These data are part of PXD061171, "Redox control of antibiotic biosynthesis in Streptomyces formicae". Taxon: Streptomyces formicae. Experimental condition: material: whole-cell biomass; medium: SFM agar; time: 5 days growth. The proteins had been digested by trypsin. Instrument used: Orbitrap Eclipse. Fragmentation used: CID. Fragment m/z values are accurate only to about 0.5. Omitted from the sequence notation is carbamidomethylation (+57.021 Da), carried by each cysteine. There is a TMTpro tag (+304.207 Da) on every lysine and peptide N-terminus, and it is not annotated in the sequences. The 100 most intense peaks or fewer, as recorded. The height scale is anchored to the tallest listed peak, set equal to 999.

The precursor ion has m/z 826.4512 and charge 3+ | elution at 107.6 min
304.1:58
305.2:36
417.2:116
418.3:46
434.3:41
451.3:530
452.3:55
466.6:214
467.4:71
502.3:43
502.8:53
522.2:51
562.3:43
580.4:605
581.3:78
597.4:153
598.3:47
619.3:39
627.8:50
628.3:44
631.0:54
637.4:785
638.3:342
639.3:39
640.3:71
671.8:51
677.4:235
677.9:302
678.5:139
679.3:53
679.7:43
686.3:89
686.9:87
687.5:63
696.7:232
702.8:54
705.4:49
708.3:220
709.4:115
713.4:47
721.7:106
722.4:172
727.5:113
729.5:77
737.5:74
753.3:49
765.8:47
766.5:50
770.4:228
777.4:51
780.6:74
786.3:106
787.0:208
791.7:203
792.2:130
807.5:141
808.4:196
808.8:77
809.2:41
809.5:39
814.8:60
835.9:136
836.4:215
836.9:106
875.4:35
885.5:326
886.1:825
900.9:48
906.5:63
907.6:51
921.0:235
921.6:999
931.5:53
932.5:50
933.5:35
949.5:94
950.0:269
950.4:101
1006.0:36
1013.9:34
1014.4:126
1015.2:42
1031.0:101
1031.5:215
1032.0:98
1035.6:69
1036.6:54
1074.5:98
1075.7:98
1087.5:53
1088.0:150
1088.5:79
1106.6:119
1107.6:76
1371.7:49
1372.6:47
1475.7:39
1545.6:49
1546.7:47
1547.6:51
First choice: ILVVDDDPTVAEVVAGYLER - 0.99
Molecular formula: C105[13C]7H182N24[15N]2O36
Precursor mass error: -2.7 ppm
Explained intensity: 41%
Bonds covered: 11 of 19
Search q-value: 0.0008
Organism: Streptomyces formicae
Measured neutral mass: 2476.332 Da
Stretches of unproven order: I1-V4, P8-V10, E19-R20
Assignments:
637.4  y5
580.4  y4
638.3  y5 M+1
885.5  b14^2
950.0  b16^2
921.0  b15^2
677.4  b10-H2O^2
708.3  y6
1031.5  b17^2
836.4  b13^2
808.4  y15-H2O^2
722.4  b11^2
1088.0  b18^2
807.5  y7
1106.6  y10
417.2  y3
709.4  y6 M+1
786.3  b12^2
1074.5  b7
686.3  b10^2
581.3  y4 M+1
729.5  b4
1107.6  y10 M+1
1035.6  y9
906.5  y8
304.1  y2
1036.6  y9 M+1
1371.7  b10
1372.6  b10 M+1
562.3  y4-H2O
619.3  y5-H2O